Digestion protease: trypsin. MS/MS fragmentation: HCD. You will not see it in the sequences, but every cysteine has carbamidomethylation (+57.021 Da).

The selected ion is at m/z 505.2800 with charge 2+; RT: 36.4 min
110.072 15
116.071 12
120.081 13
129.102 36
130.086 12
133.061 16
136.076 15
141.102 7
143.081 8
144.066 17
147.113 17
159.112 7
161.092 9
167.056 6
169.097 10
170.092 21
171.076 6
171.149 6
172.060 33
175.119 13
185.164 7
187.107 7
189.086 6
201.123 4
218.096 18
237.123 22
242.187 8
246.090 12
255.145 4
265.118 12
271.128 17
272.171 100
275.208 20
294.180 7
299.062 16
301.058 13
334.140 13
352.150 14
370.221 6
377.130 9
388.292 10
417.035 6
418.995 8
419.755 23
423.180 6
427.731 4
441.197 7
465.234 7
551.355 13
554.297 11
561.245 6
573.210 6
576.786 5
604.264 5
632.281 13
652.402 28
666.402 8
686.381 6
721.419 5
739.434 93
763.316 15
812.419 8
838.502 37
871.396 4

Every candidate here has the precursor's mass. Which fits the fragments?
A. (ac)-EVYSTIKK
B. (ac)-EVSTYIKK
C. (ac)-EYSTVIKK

Option B, (ac)-EVSTYIKK. How many b and y ions does each candidate match? 9 for A, 11 for B and 6 for C.

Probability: 0.99
Fragment annotation:
- 129.102: y1-H2O
- 130.086: y1-NH3
- 136.076: immonium Y
- 144.066: a1
- 147.113: y1
- 172.060: b1
- 271.128: b2
- 275.208: y2
- 334.140: STY-H2O internal
- 352.150: STY internal
- 370.221: y6 2+
- 388.292: y3
- 419.755: y7 2+
- 441.197: b4-H2O
- 465.234: STYI internal
- 551.355: y4
- 604.264: b5-H2O
- 652.402: y5
- 721.419: y6-H2O
- 739.434: y6
- 838.502: y7